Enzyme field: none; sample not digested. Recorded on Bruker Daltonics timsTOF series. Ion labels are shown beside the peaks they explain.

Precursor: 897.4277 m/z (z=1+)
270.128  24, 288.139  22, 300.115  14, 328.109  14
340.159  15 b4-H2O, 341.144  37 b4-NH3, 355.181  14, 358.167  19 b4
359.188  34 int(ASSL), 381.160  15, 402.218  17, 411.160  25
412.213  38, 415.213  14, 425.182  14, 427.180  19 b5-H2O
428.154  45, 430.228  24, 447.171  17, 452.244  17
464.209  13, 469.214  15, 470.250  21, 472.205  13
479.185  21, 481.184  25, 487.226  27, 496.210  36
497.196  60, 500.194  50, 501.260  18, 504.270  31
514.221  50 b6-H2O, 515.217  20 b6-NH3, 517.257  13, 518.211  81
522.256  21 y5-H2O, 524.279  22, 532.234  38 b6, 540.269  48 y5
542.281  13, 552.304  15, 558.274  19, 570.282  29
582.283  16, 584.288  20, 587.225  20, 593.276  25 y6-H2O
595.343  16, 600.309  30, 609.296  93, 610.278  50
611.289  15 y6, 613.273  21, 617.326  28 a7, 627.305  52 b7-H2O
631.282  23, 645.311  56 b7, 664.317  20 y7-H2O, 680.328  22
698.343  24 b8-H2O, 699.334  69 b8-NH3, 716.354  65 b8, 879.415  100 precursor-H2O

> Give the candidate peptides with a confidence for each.
QSAASSLAY, 0.99

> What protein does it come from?
RNA-binding protein 14 (RBM14, Q96PK6), residues 387 to 395.